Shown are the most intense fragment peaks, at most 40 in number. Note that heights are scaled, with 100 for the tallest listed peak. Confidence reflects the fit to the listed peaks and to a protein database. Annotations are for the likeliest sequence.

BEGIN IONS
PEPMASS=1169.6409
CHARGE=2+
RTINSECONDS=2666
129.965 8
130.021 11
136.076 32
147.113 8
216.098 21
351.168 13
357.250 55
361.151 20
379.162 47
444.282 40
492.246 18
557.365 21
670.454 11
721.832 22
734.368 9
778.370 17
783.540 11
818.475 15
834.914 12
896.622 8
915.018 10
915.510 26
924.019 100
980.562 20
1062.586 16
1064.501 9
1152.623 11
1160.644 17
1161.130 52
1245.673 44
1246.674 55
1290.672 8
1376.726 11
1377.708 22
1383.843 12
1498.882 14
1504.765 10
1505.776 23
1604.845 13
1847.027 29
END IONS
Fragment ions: y1 at 147.113, y3 at 357.250, y4 at 444.282, y5 at 557.365, y6 at 670.454, y7 at 783.540, y8 at 896.622, y13 at 1383.843, y14 at 1498.882, y15²⁺ at 818.475, y17 at 1847.027, y17²⁺ at 924.019, y18²⁺ at 980.562, b2 at 216.098, b3 at 379.162, b4 at 492.246, b13²⁺ at 721.832, b14²⁺ at 778.370, b15²⁺ at 834.914, y17-H2O²⁺ at 915.018, y17-NH3²⁺ at 915.510, b3-H2O at 361.151, a3 at 351.168, prec-H2O²⁺ at 1160.644, prec-NH3²⁺ at 1161.130, immonium Y at 136.076
Candidates:
#1 NTYLPNHDTSGLEILILSPLK (0.99)
Modified residues: none
Chemical formula: C106H172N26O33
Calculated monoisotopic mass: 2337.2580 Da
Bond coverage: 13 of 20
Protein: Isocitrate dehydrogenase [NADP] (Celly_0015, F0RFA8)
Protein positions: 499-519
Observed mass: 2337.267 Da
Termini: one end was not made by the enzyme
Order taken from the database: N1-T2, P5-N6, T9-E13, P19-L20

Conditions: Species in the dataset: Cellulophaga lytica and Pseudosulfitobacter pseudonitzschiae. Sample conditions: material: cells from agar colonies; medium: RMAR agar (1.2% agar). Digest: trypsin. Fragmentation by HCD; spectra measured on Orbitrap Exploris 480.